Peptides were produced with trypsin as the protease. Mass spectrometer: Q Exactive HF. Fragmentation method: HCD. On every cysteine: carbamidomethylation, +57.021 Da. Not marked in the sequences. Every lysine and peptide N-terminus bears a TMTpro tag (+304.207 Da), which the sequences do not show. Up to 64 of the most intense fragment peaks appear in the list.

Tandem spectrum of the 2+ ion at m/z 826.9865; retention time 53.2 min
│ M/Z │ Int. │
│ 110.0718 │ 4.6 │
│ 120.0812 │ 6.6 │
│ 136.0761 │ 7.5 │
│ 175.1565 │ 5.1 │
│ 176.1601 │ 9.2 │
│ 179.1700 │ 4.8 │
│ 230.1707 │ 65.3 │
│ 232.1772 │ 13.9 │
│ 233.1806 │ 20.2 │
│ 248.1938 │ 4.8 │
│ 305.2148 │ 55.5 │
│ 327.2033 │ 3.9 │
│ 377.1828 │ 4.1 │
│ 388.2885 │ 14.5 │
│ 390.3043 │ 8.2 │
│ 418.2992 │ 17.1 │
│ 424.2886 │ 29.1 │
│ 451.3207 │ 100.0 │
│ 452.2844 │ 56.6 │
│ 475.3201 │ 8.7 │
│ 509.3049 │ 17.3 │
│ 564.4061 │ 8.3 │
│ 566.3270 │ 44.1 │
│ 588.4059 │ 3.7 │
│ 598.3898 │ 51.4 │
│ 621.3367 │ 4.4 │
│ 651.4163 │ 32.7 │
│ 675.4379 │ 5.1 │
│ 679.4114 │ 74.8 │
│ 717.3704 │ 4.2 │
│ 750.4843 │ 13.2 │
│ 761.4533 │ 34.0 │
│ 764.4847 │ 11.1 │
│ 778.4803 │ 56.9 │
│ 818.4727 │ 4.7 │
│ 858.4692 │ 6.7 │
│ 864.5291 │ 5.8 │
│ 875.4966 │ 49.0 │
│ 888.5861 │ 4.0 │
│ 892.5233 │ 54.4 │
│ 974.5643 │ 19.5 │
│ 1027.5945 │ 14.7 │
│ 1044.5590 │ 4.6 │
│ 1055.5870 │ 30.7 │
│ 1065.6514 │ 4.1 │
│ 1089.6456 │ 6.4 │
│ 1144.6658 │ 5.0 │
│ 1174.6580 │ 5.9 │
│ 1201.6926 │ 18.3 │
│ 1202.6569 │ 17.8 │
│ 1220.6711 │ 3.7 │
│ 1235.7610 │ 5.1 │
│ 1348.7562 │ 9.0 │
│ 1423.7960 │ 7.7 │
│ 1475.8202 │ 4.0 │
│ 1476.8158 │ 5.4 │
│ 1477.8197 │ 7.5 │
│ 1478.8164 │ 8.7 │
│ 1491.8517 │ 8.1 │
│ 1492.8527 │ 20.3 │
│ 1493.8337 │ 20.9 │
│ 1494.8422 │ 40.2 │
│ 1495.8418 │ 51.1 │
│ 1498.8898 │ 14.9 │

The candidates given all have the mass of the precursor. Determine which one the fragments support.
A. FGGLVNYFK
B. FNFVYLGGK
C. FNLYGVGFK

Option: A; peptide: FGGLVNYFK.

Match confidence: near certain
Matched peaks:
mz,ion
120.08,immonium F
136.08,immonium Y
305.21,cleaved tag
327.20,int(LVN)
377.18,int(VNY)
424.29,a1
451.32,y1
452.28,b1
509.30,b2
566.33,b3
598.39,y2
651.42,a4
679.41,b4
750.48,a5
761.45,y3
778.48,b5
818.47,parent-NH3(2+)
858.47,y4-NH3
864.53,a6
875.50,y4
892.52,b6
974.56,y5
1027.59,a7
1055.59,b7
1144.67,y7
1174.66,a8
1201.69,y8
1202.66,b8